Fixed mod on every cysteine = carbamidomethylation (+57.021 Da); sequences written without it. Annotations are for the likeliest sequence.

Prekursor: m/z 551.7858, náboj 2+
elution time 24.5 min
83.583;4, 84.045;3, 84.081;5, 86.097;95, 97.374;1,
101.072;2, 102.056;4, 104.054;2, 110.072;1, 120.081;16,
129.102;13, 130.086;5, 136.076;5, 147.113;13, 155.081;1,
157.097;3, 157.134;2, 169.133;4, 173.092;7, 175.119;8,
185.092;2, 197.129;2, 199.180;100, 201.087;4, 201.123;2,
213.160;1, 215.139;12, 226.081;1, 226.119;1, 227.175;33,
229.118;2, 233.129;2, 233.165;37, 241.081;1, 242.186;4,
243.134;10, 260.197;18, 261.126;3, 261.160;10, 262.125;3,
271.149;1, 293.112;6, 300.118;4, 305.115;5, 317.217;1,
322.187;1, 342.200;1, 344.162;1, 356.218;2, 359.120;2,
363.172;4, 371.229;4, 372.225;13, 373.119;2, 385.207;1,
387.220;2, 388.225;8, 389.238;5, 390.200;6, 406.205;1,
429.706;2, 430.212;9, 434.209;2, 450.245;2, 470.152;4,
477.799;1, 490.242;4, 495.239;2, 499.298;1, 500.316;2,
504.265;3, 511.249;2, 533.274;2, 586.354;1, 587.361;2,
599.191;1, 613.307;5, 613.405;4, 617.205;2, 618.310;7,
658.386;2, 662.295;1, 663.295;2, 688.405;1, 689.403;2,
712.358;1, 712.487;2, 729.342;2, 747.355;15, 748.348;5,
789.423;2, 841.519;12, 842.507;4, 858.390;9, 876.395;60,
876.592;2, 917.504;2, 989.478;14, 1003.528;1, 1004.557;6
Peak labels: 84.045 [immonium E-H2O] | 84.081 [immonium K-NH3] | 86.097 [immonium L/I] | 102.056 [immonium E] | 129.102 [y_1-H2O] | 130.086 [y_1-NH3] | 147.113 [y_1] | 199.180 [a_2] | 215.139 [int LE-CO] | 227.175 [b_2] | 242.186 [y_2-H2O] | 243.134 [int LE] | 260.197 [y_2] | 356.218 [b_3] | 359.120 [int END] | 371.229 [y_3-H2O] | 389.238 [y_3] | 495.239 [y_8^2] | 504.265 [y_4] | 618.310 [y_5] | 729.342 [y_6-H2O] | 747.355 [y_6] | 858.390 [y_7-H2O] | 876.395 [y_7] | 989.478 [y_8]
Best hit: LLEENDELK
Conf.: very high
Mods: none
Theoretical neutral mass: 1101.5554 Da
Explained intensity: 61%
Cleavages seen: 8 of 8
Source protein: Lamin (PSYICH_LOCUS3194, A0A9P0CK42)
Protein positions: 109-117
Species: Psylliodes chrysocephalus
Precursor neutral mass: 1101.557 Da

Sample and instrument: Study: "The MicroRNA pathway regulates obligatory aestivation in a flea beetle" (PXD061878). This sample is of Psylliodes chrysocephalus origin. Experimental condition: material: whole body, adult females (pool of 4). Digestion enzyme: trypsin. Recorded with HCD fragmentation (instrument: Q Exactive).